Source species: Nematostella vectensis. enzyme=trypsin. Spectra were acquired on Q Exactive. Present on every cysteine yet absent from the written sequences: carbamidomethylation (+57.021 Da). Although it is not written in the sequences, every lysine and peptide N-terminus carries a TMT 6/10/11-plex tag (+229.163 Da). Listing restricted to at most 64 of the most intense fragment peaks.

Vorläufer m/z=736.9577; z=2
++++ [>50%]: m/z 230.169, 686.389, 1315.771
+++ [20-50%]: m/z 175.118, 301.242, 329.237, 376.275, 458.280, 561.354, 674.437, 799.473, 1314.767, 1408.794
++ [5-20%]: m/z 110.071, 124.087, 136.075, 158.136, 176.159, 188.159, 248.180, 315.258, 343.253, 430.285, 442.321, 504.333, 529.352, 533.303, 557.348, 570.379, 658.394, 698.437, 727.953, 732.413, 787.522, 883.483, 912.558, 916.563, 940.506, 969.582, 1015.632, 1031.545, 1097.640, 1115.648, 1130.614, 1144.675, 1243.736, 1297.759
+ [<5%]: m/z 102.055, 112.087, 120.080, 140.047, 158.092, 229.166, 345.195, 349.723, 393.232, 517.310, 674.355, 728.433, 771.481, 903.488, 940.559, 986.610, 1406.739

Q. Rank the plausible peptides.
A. VEVEILGQK
Probability: 99%

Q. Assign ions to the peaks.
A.
| m/z | ion |
|---|---|
| 102.055 | imm. E |
| 230.169 | whole tag |
| 301.242 | a_1 |
| 329.237 | b_1 |
| 376.275 | y_1 |
| 430.285 | a_2 |
| 458.280 | b_2 |
| 504.333 | y_2 |
| 529.352 | a_3 |
| 557.348 | b_3 |
| 561.354 | y_3 |
| 658.394 | a_4 |
| 674.437 | y_4 |
| 686.389 | b_4 |
| 727.953 | prec-18(2+) |
| 771.481 | a_5 |
| 787.522 | y_5 |
| 799.473 | b_5 |
| 912.558 | b_6 |
| 916.563 | y_6 |
| 969.582 | b_7 |
| 1015.632 | y_7 |
| 1097.640 | b_8 |
| 1144.675 | y_8 |

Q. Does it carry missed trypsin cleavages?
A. There are none.

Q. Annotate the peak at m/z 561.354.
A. m/z 561.354 is labelled y_3, which refers to the last 3 residues (GQK), charge 1+.

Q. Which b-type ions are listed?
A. b1, b2, b3, b4, b5, b6, b7 and b8.

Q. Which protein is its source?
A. Dimethylglycine dehydrogenase, mitochondrial (NEMVEDRAFT_v1g243380, A7S7H8), residues 831 to 839.